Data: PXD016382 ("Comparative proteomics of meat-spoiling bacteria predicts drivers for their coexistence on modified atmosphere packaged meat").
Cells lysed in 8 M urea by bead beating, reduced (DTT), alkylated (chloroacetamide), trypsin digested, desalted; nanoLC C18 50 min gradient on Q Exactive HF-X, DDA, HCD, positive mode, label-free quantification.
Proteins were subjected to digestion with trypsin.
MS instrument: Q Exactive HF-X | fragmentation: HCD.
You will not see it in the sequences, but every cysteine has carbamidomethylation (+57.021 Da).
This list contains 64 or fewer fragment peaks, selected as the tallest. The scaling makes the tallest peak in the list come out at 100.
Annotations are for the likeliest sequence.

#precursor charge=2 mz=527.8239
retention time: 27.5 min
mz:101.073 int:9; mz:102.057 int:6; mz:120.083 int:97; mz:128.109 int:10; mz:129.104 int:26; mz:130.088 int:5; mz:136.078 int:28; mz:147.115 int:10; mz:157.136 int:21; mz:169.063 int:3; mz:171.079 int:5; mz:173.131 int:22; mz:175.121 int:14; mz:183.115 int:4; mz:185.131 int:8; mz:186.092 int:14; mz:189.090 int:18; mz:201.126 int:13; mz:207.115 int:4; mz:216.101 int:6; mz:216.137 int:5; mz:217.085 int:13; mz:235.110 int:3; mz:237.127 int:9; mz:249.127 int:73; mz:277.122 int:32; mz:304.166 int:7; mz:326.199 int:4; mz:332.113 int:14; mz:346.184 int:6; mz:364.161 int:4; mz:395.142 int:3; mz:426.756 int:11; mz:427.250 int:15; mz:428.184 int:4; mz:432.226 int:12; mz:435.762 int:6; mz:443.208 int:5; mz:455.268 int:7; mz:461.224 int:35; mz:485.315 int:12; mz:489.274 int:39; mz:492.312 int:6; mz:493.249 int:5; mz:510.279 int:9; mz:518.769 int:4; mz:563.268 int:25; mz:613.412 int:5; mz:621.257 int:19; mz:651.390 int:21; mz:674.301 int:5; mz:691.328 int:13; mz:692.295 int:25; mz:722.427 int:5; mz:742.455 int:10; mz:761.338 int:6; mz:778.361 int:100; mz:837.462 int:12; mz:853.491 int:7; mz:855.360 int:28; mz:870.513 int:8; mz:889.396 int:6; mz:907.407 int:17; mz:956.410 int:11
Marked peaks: [(147.115, "y1"), (485.315, "y5"), (613.412, "y6"), (742.455, "y7"), (870.513, "y8"), (435.762, "y8++"), (185.131, "b2"), (129.104, "y1-H2O"), (130.088, "y1-NH3"), (853.491, "y8-NH3"), (426.756, "y8-H2O++"), (427.250, "y8-NH3++"), (157.136, "a2"), (101.073, "immonium Q"), (102.057, "immonium E")]
Sequences that fit: {"ALQEKPAGLK": 0.90}
Mods: none; Molecular formula: C47H83N13O14; Theoretical neutral mass: 1053.6182 Da; Explained intensity: 16%; Bond coverage: 5 of 9; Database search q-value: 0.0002; Stretches of unproven order: A1-L2, P6-L9